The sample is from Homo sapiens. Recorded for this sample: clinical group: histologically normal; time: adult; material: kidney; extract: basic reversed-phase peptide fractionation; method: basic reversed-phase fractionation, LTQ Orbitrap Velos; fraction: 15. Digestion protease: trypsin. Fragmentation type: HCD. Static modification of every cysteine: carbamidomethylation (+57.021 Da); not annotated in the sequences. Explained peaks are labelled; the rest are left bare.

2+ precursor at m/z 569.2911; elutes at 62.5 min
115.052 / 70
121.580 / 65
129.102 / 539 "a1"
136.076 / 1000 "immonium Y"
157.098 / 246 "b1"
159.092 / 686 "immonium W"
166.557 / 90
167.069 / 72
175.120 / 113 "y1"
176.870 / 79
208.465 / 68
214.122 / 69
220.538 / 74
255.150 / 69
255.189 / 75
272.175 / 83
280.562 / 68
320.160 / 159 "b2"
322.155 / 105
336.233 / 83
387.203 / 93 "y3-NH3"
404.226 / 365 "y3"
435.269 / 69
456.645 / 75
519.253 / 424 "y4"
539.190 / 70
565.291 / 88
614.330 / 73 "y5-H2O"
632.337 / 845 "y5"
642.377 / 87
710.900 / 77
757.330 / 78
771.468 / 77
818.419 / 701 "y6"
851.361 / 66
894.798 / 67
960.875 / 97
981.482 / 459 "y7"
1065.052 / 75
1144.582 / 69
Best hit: [+43.0058]-LYWIDTQR, probability 99%
Chemical formula: C52H76N14O15 | Monoisotopic mass: 1136.5615 Da | Explained intensity: 73% | Cleavages seen: 6 of 7 | Source protein: Low-density lipoprotein receptor-related protein 2 (LRP2, P98164) | Residues: 3241-3248 | Taxon: Homo sapiens | Order not shown by the fragments: T6-Q7